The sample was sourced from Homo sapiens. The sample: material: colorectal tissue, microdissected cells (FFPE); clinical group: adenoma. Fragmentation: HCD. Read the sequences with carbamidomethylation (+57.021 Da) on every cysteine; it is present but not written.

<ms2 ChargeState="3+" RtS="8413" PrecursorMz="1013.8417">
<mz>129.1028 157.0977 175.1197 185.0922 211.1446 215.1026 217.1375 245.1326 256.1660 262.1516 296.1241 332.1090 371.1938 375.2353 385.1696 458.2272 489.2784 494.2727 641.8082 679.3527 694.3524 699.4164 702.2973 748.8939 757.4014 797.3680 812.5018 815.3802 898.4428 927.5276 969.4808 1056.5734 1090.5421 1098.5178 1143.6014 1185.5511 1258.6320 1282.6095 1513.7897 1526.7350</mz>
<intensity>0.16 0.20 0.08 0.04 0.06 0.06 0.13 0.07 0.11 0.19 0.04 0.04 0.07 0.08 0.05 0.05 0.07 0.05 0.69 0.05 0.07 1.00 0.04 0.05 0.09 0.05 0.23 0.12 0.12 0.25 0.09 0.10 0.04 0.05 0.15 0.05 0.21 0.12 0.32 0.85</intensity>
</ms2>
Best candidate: (ac)-DELIPEYLNFIHGVVDSEDLPLNISR [90%]
Mods: acetylation on the N-terminus | Theoretical neutral mass: 3038.5237 Da | Precursor error: -6.7 ppm | Intensity explained: 56% | Protein match: Putative heat shock protein HSP 90-beta-3 (HSP90AB3P, Q58FF7)
Assigned peaks:
  175.1197 y1
  262.1516 y2
  375.2353 y3
  489.2784 y4
  699.4164 y6
  812.5018 y7
  927.5276 y8
  1056.5734 y9
  1143.6014 y10
  1258.6320 y11
  679.3527 y12^2
  1513.7897 y14
  757.4014 y14^2
  129.1028 GV-CO internal
  157.0977 GV internal
  211.1446 IP internal
  215.1026 VD internal
  256.1660 GVV internal
  332.1090 DSE internal
  371.1938 GVVD internal